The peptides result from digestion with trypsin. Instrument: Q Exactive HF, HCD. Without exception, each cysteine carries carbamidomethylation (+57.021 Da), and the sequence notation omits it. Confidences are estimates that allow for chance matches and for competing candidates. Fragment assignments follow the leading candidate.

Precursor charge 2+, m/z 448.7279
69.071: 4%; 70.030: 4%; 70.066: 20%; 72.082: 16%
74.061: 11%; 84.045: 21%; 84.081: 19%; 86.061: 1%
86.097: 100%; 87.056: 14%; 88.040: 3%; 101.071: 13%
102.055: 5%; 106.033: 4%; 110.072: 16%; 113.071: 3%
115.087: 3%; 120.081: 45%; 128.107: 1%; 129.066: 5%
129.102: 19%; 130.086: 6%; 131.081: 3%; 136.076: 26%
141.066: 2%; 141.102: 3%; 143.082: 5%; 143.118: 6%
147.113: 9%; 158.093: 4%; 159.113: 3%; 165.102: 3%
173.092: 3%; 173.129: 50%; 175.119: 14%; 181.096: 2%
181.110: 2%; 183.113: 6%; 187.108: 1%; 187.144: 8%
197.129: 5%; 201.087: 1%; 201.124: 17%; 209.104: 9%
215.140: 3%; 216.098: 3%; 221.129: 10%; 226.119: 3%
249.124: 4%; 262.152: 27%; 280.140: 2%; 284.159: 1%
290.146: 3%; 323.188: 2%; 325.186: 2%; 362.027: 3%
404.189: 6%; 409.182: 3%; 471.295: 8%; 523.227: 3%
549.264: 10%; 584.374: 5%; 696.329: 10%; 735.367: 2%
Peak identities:
175.119	y1 +R
262.152	y2 +S
549.264	y5 +TAD
696.329	y6 +F
201.124	b2 +SL
158.093	y1-NH3
216.098	y4-NH3++
183.113	b2-H2O
173.129	a2
173.092	int. TA
221.129	int. FT-CO
249.124	int. FT
74.061	imm(T)
86.097	imm(L/I)
88.040	imm(D)
120.081	imm(F)
Interpretation: SLFTADSR
Confidence: 90%
Competing matches: nothing close
Elemental formula: C38H61N11O14
Precursor mass error: +1.5 ppm
Explained intensity: 50%
Bond coverage: 4 of 7
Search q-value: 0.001